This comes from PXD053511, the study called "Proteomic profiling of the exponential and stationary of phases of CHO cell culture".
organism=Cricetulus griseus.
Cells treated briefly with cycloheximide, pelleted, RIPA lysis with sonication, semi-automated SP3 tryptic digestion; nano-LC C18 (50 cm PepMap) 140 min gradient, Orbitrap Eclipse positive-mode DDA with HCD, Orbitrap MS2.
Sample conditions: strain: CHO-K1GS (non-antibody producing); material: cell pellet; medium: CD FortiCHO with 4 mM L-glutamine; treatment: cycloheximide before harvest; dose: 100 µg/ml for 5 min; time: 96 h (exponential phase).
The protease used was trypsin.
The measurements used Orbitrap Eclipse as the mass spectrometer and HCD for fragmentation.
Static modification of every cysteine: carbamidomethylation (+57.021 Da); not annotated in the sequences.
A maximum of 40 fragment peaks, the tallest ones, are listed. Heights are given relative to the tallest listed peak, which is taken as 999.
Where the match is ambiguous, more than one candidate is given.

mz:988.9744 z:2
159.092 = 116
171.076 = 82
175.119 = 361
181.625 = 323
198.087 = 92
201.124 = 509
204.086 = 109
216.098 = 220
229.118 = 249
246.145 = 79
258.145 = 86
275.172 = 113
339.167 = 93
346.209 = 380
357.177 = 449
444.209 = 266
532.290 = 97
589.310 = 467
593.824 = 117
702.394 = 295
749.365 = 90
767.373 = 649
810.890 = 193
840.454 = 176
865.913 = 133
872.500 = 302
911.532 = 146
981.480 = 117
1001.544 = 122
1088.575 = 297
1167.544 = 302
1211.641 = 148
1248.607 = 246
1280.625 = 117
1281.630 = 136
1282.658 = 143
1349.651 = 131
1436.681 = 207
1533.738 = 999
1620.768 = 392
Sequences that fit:
* DIQSPSTCSEGLLGWAQK	confident, 99%
Mods: only the fixed ones; Calculated mass: 1975.9309 Da; Intensity explained: 74%; Bond coverage: 14 of 17; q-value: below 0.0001; Neutral mass: 1975.934 Da
Labelled peaks:
ion	m/z
y2 +QK	275.17
y3 +A	346.21
y4 +W	532.29
y5 +G	589.31
y6 +L	702.39
y8 +GL	872.50
y9 +E	1001.54
y10 +S	1088.58
y11 +C	1248.61
y12 +T	1349.65
y13 +S	1436.68
y14 +P	1533.74
y14^2+	767.37
y15 +S	1620.77
y15^2+	810.89
b2 +DI	229.12
b3 +Q	357.18
b4 +S	444.21
y2-NH3	258.15
y16-H2O^2+	865.91
b3-H2O	339.17
a2	201.12
int(QS-H2O)	198.09
int(QS)	216.10
imm W	159.09